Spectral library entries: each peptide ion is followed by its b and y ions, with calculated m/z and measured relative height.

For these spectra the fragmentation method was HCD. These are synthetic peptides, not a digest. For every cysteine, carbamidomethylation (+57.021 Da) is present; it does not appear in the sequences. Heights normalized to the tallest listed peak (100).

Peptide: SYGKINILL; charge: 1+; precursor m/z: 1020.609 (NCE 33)
245.1860 | 2 y2; 251.1026 | 14 b2; 308.1241 | 8 b3; 436.2191 | 32 b4;
549.3031 | 100 b5; 663.3461 | 70 b6; 713.4920 | 4 y6; 770.5134 | 7 y7;
776.4301 | 86 b7; 889.5142 | 34 b8

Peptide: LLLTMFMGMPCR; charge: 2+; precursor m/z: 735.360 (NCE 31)
175.1190 | 11 y1; 227.1754 | 78 b2; 432.2024 | 58 y3; 441.3072 | 7 b4;
563.2429 | 8 y4; 620.2643 | 77 y5; 751.3048 | 71 y6; 898.3732 | 100 y7;
1029.4137 | 60 y8; 1130.4614 | 65 y9; 1243.5454 | 46 y10

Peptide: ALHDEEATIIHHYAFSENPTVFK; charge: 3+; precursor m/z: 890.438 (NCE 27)
147.1128 | 14 y1; 185.1284 | 5 b2; 294.1812 | 76 y2; 322.1874 | 57 b3;
393.2496 | 11 y3; 437.2143 | 27 b4; 566.2569 | 19 b5; 591.3501 | 27 y5;
615.8093 | 24 b11^2; 684.3387 | 38 b12^2; 695.2995 | 24 b6; 705.3930 | 14 y6;
720.3513 | 54 y12^2; 765.8704 | 30 b13^2; 788.8808 | 43 y13^2; 801.3890 | 27 b14^2;
834.4356 | 11 y7; 845.4229 | 14 y14^2; 867.3843 | 30 b8; 874.9232 | 16 b15^2;
901.9648 | 8 y15^2; 918.4392 | 5 b16^2; 921.4677 | 22 y8; 952.4887 | 14 y16^2;
980.4683 | 19 b9; 982.9605 | 19 b17^2; 988.0073 | 22 y17^2; 1039.9819 | 49 b18^2;
1052.5286 | 24 y18^2; 1068.5360 | 30 y9; 1088.5083 | 5 b19^2; 1093.5524 | 35 b10;
1117.0498 | 41 y19^2; 1139.0322 | 8 b20^2; 1139.5731 | 59 y10; 1174.5634 | 100 y20^2;
1188.5664 | 11 b21^2; 1230.6113 | 30 b11; 1243.0928 | 22 y21^2; 1302.6365 | 68 y11;
1439.6954 | 32 y12; 1576.7543 | 11 y13

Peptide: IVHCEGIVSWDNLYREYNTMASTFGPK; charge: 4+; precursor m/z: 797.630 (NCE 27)
244.1656 | 9 y2; 301.1870 | 9 y3; 350.2187 | 11 b3; 405.2024 | 6 b7^2;
419.7100 | 3 y8^2; 448.2554 | 7 y4; 454.7366 | 4 b8^2; 498.2526 | 11 b9^2;
510.2493 | 4 b4; 549.3031 | 11 y5; 636.3351 | 35 y6; 639.2919 | 8 b5;
648.8057 | 7 b11^2; 696.3134 | 34 b6; 705.8271 | 7 b12^2; 707.3723 | 100 y7;
751.3588 | 9 y13^2; 762.3692 | 14 b13^2; 784.0355 | 21 b19^3; 809.3975 | 70 b7;
832.8905 | 45 y14^2; 838.4128 | 39 y8; 889.4326 | 12 y15^2; 908.4658 | 46 b8;
921.9514 | 9 b15^2; 939.4604 | 22 y9; 946.4540 | 35 y16^2; 986.4727 | 26 b16^2;
1003.9675 | 63 y17^2; 1053.5034 | 13 y10; 1068.0044 | 18 b17^2; 1097.0071 | 24 y18^2;
1125.0259 | 21 b18^2; 1140.5232 | 35 y19^2; 1175.5497 | 19 b19^2; 1181.5771 | 7 b10;
1190.0574 | 4 y20^2; 1296.6041 | 3 b11

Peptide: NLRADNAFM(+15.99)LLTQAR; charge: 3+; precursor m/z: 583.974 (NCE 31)
175.1190 | 7 y1; 246.1561 | 6 y2; 342.6748 | 5 b6^2; 374.2146 | 16 y3;
378.1934 | 13 b7^2; 384.2354 | 3 b3; 424.7366 | 3 y7^2; 451.7276 | 9 b8^2;
475.2623 | 86 y4; 498.2708 | 1 y8^2; 525.2453 | 17 b9^2; 570.2994 | 9 b5;
581.7873 | 1 b10^2; 588.3464 | 78 y5; 684.3423 | 24 b6; 701.4304 | 82 y6;
755.3795 | 100 b7; 848.4658 | 34 y7; 902.4479 | 45 b8; 995.5342 | 4 y8;
1049.4833 | 23 b9; 1162.5674 | 6 b10

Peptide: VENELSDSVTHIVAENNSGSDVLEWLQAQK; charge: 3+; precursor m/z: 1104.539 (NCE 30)
147.1128 | 26 y1; 229.1183 | 45 b2; 275.1714 | 16 y2; 343.1612 | 26 b3;
346.2085 | 61 y3; 472.2038 | 37 b4; 474.2671 | 68 y4; 585.2878 | 24 b5;
587.3511 | 63 y5; 606.2806 | 8 b11^2; 662.8226 | 8 b12^2; 712.3568 | 16 b13^2;
773.4304 | 89 y6; 812.3967 | 5 b15^2; 869.4182 | 5 b16^2; 902.4730 | 89 y7;
1015.5571 | 100 y8; 1099.4958 | 13 b21^2; 1114.6255 | 32 y9; 1119.5612 | 8 y20^2;
1149.0300 | 5 b22^2; 1211.5538 | 13 b11; 1229.6525 | 29 y10; 1316.6844 | 18 y11;
1320.6487 | 13 y24^2; 1324.6379 | 26 b12; 1364.1647 | 32 y25^2; 1373.7059 | 42 y12;
1420.7067 | 13 y26^2; 1423.7063 | 53 b13; 1460.7380 | 32 y13; 1494.7434 | 24 b14;
1542.2494 | 8 y28^2; 1574.7809 | 8 y14; 1623.7860 | 16 b15

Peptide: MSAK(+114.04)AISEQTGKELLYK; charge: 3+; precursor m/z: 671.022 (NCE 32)
147.1128 | 73 y1; 219.0798 | 37 b2; 310.1761 | 91 y2; 423.2602 | 21 y3;
476.2791 | 7 y8^2; 532.2548 | 17 b4; 536.3442 | 18 y4; 540.3084 | 8 y9^2;
603.2919 | 18 b5; 604.8297 | 13 y10^2; 648.3457 | 63 y11^2; 665.3868 | 29 y5;
704.8878 | 42 y12^2; 716.3760 | 17 b6; 738.3616 | 7 b13^2; 740.4063 | 100 y13^2;
794.9036 | 7 b14^2; 803.4080 | 10 b7; 850.5033 | 54 y7; 861.4753 | 39 y14^2;
896.9938 | 22 y15^2; 940.5098 | 31 y16^2; 951.5510 | 62 y8; 1079.6095 | 22 y9;
1208.6521 | 20 y10; 1295.6842 | 56 y11; 1408.7682 | 22 y12; 1479.8053 | 19 y13

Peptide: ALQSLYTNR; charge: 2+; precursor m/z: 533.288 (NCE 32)
175.1190 | 6 y1; 185.1284 | 25 b2; 277.1401 | 2 y4^2; 289.1619 | 7 y2;
313.1870 | 9 b3; 333.6821 | 1 y5^2; 390.2096 | 30 y3; 400.2191 | 5 b4;
441.2274 | 2 y7^2; 553.2729 | 66 y4; 666.3569 | 30 y5; 753.3890 | 100 y6;
881.4476 | 49 y7

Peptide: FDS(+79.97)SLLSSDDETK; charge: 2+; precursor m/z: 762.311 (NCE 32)
147.1128 | 18 y1; 248.1605 | 16 y2; 263.1026 | 16 b2; 377.2031 | 7 y3;
391.1642 | 5 y7^2; 430.1010 | 5 b3; 492.2300 | 12 y4; 504.2482 | 6 y9^2;
607.2570 | 9 y5; 694.2890 | 31 y6; 781.3210 | 100 y7; 894.4051 | 97 y8;
1007.4891 | 18 y9; 1094.5211 | 11 y10; 1261.5195 | 5 y11